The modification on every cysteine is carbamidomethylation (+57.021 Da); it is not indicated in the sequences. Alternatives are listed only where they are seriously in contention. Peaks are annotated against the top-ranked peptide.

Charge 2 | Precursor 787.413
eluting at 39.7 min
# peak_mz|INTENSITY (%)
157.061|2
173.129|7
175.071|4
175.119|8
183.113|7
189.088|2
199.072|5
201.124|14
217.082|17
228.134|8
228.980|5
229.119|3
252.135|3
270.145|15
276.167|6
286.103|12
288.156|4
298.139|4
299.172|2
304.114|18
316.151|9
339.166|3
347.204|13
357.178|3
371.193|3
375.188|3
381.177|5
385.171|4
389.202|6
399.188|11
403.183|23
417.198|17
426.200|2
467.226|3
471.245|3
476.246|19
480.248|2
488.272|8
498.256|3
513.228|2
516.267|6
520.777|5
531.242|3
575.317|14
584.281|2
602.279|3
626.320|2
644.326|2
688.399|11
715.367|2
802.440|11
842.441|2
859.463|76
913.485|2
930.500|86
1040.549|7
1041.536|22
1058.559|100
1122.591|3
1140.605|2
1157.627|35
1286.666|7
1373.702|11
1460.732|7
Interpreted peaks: 1058.559: y10, 930.500: y9, 859.463: y8, 1157.627: y11, 403.183: internal SSEV, 1041.536: y10-NH3, 476.246: y4, 304.114: internal SSE, 217.082: internal SE, 417.198: b4, 270.145: b3-H2O, 201.124: b2, 575.317: y5, 347.204: y3, 286.103: internal SSE-H2O, 399.188: b4-H2O, 802.440: y7, 1373.702: y13, 688.399: y6, 316.151: internal SEV, 175.119: y1, 228.134: internal VQ, 488.272: a5, 1286.666: y12, 1040.549: y10-H2O, 183.113: b2-H2O, 1460.732: y14, 173.129: a2, 389.202: a4, 516.267: b5, 276.167: y2, 520.777: y10-H2O++, 199.072: internal SE-H2O, 298.139: internal SEV-H2O, 175.071: internal SS, 288.156: b3, 357.178: internal EVQ, 498.256: b5-H2O, 339.166: internal EVQ-H2O, 229.119: internal EV, 644.326: b6, 842.441: y8-NH3, 189.088: internal SE-CO, 1140.605: y11-NH3, 626.320: b6-H2O, 715.367: b7, 157.061: internal SS-H2O, 299.172: internal VQA
Peptide: ISSEVQAGNLVEATR (confidence 0.99)
Elemental formula: C65H112N20O25
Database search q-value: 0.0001
Precursor neutral mass: 1572.811 Da
Order not shown by the fragments: none

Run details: Experimental condition: organism: Metallosphaera javensis; material: whole cells; treatment: none (host monoculture). Proteins were subjected to digestion with trypsin. MS instrument: Orbitrap Exploris 480 | fragmentation: HCD.